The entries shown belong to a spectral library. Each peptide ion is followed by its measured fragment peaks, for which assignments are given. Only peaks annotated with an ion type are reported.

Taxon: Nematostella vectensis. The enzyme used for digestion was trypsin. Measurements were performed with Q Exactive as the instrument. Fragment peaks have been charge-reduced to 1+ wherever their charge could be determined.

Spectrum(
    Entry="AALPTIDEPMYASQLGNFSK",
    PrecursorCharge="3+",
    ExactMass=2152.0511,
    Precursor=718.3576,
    peaks=[
    (171.11, 15, "internal LG"),
    (181.10, 16, "internal PT-H2O"),
    (199.11, 17, "internal PT"),
    (211.14, 18, "internal LP"),
    (215.14, 17, "internal TI"),
    (216.10, 13, "internal SQ"),
    (234.14, 18, "y2+"),
    (256.17, 15, "b3+"),
    (381.21, 18, "y3+"),
    (427.22, 38, "internal PTID"),
    (535.25, 14, "y5-NH3+"),
    (552.28, 100, "y5+"),
    (556.26, 37, "internal PTIDE"),
    (653.31, 15, "internal PTIDEP"),
    (665.36, 73, "y6+"),
    (776.39, 22, "y7-NH3+"),
    (793.42, 21, "y7+"),
    (811.42, 17, "b8+"),
    (880.45, 83, "y8+"),
    (951.49, 61, "y9+"),
    (1039.51, 22, "b10+"),
    (1114.55, 34, "y10+"),
    (1342.65, 35, "y12+")
]
)
Est. probability: 0.99

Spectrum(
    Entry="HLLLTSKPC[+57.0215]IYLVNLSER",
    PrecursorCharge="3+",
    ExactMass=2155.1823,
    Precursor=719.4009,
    peaks=[
    (175.12, 10, "y1+"),
    (216.13, 10, "internal SK"),
    (223.16, 40, "a2+"),
    (251.15, 61, "b2+"),
    (258.09, 8, "internal PC[+57.0215]"),
    (346.22, 17, "b3-H2O+"),
    (364.23, 12, "b3+"),
    (477.32, 8, "b4+"),
    (618.32, 15, "y5+"),
    (717.39, 15, "y6+"),
    (830.47, 16, "y7+"),
    (993.53, 35, "y8+"),
    (1106.63, 9, "y9+"),
    (1363.70, 91, "y11+"),
    (1578.84, 7, "y13+"),
    (1679.87, 15, "y14+"),
    (1792.96, 24, "y15+"),
    (1906.04, 71, "y16+"),
    (2019.14, 25, "y17+"),
    (2156.19, 100, "p+")
]
)
Est. probability: 0.99

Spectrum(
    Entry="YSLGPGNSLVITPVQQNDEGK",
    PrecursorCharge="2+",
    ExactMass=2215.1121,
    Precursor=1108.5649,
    peaks=[
    (269.12, 14, "internal PGN"),
    (315.17, 3, "y3-H2O+"),
    (326.15, 6, "internal GPGN"),
    (333.18, 3, "y3+"),
    (356.16, 4, "internal PGNS"),
    (562.24, 11, "y5+"),
    (672.30, 4, "b7-NH3+"),
    (673.29, 8, "y6-NH3+"),
    (689.32, 3, "b7+"),
    (690.31, 12, "y6+"),
    (776.37, 4, "b8+"),
    (800.35, 3, "y7-H2O+"),
    (801.34, 10, "y7-NH3+"),
    (818.36, 12, "y7+"),
    (872.41, 3, "b9-NH3+"),
    (898.45, 3, "y17++"),
    (970.49, 3, "b10-H2O+"),
    (971.50, 3, "b10-NH3+"),
    (997.46, 4, "y9-NH3+"),
    (1014.48, 100, "y9+"),
    (1098.51, 4, "y10-NH3+"),
    (1115.53, 75, "y10+"),
    (1228.61, 57, "y11+"),
    (1327.69, 25, "y12+"),
    (1440.77, 19, "y13+"),
    (1527.80, 14, "y14+"),
    (1852.93, 12, "y18+")
]
)
Est. probability: 0.99

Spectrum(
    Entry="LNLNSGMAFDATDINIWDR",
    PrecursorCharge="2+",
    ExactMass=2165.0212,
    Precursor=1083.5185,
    peaks=[
    (159.09, 6, "imm W"),
    (175.12, 36, "y1+"),
    (200.14, 9, "a2+"),
    (202.08, 9, "internal NS"),
    (211.11, 8, "b2-NH3+"),
    (228.13, 64, "b2+"),
    (259.10, 5, "internal NSG"),
    (290.14, 12, "y2+"),
    (315.17, 6, "internal LNS"),
    (341.22, 16, "b3+"),
    (455.26, 6, "b4+"),
    (476.22, 41, "y3+"),
    (589.31, 9, "y4+"),
    (703.35, 37, "y5+"),
    (784.37, 12, "y13++"),
    (816.44, 38, "y6+"),
    (931.46, 33, "y7+"),
    (1032.51, 31, "y8+"),
    (1103.55, 67, "y9+"),
    (1218.57, 70, "y10+"),
    (1365.64, 90, "y11+"),
    (1418.67, 4, "y12-H2O+"),
    (1436.68, 100, "y12+"),
    (1567.72, 25, "y13+"),
    (1624.74, 54, "y14+"),
    (1711.78, 43, "y15+"),
    (1825.81, 16, "y16+")
]
)
Est. probability: 0.99